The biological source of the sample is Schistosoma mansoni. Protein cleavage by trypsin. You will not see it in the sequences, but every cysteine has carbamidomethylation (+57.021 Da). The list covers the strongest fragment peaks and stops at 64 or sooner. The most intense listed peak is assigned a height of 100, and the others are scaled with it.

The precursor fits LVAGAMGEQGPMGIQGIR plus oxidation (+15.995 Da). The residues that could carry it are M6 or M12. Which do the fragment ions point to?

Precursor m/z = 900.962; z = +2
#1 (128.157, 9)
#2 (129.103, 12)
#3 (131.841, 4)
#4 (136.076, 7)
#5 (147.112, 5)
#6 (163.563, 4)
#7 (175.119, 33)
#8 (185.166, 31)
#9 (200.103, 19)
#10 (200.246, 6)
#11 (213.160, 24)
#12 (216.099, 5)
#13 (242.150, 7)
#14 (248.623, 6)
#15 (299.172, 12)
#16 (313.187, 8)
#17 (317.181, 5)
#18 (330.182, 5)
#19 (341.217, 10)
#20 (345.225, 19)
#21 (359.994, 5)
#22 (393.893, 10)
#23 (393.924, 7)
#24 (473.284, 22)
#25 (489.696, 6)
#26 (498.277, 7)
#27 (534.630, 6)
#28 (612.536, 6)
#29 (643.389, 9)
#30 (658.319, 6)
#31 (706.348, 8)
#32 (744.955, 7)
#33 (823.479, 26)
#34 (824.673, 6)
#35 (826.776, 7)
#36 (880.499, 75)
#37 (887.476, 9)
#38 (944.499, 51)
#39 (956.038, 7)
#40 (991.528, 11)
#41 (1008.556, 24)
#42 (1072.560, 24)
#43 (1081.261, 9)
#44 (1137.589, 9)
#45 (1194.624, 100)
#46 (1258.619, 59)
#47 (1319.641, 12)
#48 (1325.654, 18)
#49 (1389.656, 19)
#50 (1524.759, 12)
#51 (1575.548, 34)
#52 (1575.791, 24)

M12 is the site: LVAGAMGEQGPM(+15.99)GIQGIR. y9 at 944.499, y10 at 1072.560 and y12 at 1258.619: consistent with M12, not with M6.

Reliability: 99%
Annotated peaks: 175.12 (y1) | 185.17 (a2) | 200.10 (int(AGA)) | 213.16 (b2) | 299.17 (int(GIQ)) | 341.22 (b4) | 345.23 (y3) | 473.28 (y4) | 643.39 (y6) | 823.48 (y8-CH4SO) | 880.50 (y9-CH4SO) | 887.48 (y8) | 944.50 (y9) | 1008.56 (y10-CH4SO) | 1072.56 (y10) | 1194.62 (y12-CH4SO) | 1258.62 (y12) | 1389.66 (y13) | 1524.76 (y16-CH4SO)